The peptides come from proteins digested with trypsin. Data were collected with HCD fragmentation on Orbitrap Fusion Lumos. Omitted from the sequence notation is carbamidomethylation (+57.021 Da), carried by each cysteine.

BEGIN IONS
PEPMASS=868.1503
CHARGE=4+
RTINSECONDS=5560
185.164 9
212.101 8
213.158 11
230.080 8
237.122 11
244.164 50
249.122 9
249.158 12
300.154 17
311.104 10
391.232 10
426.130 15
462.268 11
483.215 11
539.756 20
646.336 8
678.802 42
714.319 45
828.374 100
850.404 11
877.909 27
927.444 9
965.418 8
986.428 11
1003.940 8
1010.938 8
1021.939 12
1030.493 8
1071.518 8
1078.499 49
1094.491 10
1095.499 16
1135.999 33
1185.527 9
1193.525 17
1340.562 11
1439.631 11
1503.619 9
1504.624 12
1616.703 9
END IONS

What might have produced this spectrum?
HVTHPDFMLYDALDVVLYM(ox)DPMCLDAFPK (firm)

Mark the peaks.
185.164 (int(VL-CO)); 213.158 (int(VL)); 244.164 (y2); 300.154 (int(DAL)); 311.104 (int(YM(ox))); 391.232 (y3); 426.130 (int(YM(ox)D)); 462.268 (y4); 483.215 (b8²⁺); 539.756 (b9²⁺); 678.802 (b11²⁺); 714.319 (b12²⁺); 828.374 (b14²⁺); 850.404 (y7); 877.909 (b15²⁺); 927.444 (b16²⁺); 965.418 (b8); 1078.499 (b9); 1193.525 (y10); 1340.562 (y11); 1439.631 (y12-CH4SO); 1503.619 (y12); 1504.624 (y12 iso1); 1616.703 (y13)